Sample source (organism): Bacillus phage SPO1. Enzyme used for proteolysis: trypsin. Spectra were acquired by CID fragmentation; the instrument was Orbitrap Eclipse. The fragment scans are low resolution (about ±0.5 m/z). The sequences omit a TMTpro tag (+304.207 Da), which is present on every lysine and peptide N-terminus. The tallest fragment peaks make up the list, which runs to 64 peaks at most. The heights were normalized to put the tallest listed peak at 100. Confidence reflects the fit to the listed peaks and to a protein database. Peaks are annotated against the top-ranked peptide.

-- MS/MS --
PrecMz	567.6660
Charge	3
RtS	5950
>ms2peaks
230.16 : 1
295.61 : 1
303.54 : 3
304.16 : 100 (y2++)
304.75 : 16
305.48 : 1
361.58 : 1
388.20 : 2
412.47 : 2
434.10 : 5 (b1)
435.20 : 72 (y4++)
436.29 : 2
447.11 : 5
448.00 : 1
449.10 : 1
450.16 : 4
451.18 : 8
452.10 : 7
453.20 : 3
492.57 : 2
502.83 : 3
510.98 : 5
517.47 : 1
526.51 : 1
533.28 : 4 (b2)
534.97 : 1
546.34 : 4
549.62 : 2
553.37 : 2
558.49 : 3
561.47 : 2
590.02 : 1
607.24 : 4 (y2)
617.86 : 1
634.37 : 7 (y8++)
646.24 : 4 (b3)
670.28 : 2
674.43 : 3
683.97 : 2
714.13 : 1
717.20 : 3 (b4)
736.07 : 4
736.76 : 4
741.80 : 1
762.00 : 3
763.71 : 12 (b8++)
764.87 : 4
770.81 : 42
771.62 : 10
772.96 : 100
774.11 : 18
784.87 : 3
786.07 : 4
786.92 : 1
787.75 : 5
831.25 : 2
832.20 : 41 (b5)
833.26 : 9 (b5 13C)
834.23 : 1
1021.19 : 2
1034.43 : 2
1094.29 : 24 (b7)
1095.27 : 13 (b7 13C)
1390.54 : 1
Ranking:
  EVIADFDKR	99%
Mods: only the fixed ones | Formula: C64[13C]14H127N15[15N]4O22 | Calculated mass: 1699.9754 Da | Precursor mass error: +0.4 ppm | Share of listed intensity explained: 49% | Backbone bonds with an ion: 7 of 8 | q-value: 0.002 | Observed mass: 1699.976 Da